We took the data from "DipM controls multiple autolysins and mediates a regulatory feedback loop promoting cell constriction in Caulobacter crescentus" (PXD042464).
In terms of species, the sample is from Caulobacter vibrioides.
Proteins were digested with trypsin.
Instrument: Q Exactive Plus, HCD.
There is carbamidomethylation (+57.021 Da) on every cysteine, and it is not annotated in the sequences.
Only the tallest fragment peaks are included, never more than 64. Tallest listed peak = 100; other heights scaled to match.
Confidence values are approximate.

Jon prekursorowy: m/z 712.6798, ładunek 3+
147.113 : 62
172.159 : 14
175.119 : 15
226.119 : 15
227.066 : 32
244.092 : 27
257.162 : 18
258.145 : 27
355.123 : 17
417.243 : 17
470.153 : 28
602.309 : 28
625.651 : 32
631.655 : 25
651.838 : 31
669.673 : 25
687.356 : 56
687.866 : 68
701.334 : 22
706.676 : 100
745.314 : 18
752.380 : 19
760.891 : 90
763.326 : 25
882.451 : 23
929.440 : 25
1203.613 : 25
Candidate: EDQDKFAVTSQNRAEAAQK
Assignment confidence: 90%
PTMs: none
Formula: C88H142N28O34
Calculated monoisotopic mass: 2135.0243 Da
Bond coverage: 7 of 18
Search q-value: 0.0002
Protein match: Acetyl-CoA acetyltransferase (CCNA_00544, A0A0H3C5Q0)
Residues: 172-190
Taxon: Caulobacter vibrioides
Observed mass: 2135.018 Da
Fragment ions: 147.113 = y1; 227.066 = b2-H2O; 244.092 = internal-DQ; 257.162 = y2-H2O; 258.145 = y2-NH3; 355.123 = b3-H2O; 417.243 = y4; 470.153 = b4-H2O; 602.309 = y11(2+); 651.838 = y12(2+); 687.356 = y13(2+); 706.676 = precursor-H2O(3+); 745.314 = b6-H2O; 752.380 = y14-NH3(2+); 760.891 = y14(2+); 763.326 = b6; 882.451 = y16(2+); 1203.613 = y11